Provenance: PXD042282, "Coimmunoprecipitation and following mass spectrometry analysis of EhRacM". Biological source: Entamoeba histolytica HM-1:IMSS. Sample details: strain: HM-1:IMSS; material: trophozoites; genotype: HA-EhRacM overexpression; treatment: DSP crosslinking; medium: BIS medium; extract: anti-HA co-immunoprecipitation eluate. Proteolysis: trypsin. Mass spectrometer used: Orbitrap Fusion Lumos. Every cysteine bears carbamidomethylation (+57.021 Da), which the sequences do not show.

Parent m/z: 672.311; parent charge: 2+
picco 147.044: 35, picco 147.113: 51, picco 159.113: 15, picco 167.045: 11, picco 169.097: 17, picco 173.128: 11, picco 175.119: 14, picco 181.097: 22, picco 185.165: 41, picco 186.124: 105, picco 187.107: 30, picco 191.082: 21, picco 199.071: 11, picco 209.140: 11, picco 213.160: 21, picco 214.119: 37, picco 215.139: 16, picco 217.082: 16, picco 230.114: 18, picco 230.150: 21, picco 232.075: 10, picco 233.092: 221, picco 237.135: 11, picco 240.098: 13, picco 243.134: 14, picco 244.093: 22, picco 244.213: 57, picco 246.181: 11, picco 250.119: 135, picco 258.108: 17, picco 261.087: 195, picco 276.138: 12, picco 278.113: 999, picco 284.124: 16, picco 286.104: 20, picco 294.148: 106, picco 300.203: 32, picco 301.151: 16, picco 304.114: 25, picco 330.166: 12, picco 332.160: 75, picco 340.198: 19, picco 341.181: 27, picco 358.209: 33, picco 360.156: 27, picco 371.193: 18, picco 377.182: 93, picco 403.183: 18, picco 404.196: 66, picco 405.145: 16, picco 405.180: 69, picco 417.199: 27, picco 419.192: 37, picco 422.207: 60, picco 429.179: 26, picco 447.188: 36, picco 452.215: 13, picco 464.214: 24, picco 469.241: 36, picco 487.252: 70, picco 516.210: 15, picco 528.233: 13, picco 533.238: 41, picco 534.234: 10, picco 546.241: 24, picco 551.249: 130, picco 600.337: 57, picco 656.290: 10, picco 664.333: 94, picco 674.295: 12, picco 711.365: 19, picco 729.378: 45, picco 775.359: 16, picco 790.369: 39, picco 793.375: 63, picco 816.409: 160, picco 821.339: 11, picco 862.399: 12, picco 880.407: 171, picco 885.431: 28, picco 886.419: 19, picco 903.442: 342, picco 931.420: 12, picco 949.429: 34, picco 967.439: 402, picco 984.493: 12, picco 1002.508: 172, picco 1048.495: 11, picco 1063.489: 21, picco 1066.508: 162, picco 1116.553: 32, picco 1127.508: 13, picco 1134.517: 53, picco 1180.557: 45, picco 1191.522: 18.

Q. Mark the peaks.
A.
y1 147.113
int(VS-CO) 159.113
int(VS-H2O) 169.097
int(NV-CO) 186.124
int(VS) 187.107
int(SE-H2O) 199.071
int(NV) 214.119
int(EI-CO) 215.139
int(SE) 217.082
int(EQ-CO) 230.114
y2-CH4SO 230.150
int(EQ-H2O) 240.098
int(EI) 243.134
a2 250.119
int(EQ) 258.108
b2-NH3 261.087
y2-H2O 276.138
b2 278.113
int(SSE-H2O) 286.104
y2 294.148
int(NVS) 301.151
int(SSE) 304.114
int(SEI) 330.166
y3-CH4SO 358.209
b3-NH3 360.156
int(IEQ) 371.193
b3 377.182
int(VSSE) 403.183
y3-H2O 404.196
int(EQM[+15.9949]) 405.145
y3-NH3 405.180
int(SSEI) 417.199
y3 422.207
b4-NH3 447.188
b4 464.214
y4-CH4SO 487.252
b5-H2O 533.238
b5 551.249
y5-CH4SO 600.337
y5 664.333
y6-CH4SO 729.378
b7-H2O 775.359
b7 793.375
y7-CH4SO 816.409
y7-H2O 862.399
y7 880.407
y8-CH4SO 903.442
y8-H2O 949.429
y8 967.439
y9-CH4SO 1002.508
y9-H2O 1048.495
y9 1066.508
y10-CH4SO 1116.553
y10 1180.557

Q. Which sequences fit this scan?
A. {"YNVSSEIEQM[+15.9949]K": "99%"}

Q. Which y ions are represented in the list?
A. y1, y2, y3, y5, y7, y8, y9 and y10.

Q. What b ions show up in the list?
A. b2, b3, b4, b5 and b7.

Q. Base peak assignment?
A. The m/z 278.113 peak is b2, meaning the first 2 residues (YN), charge 1+.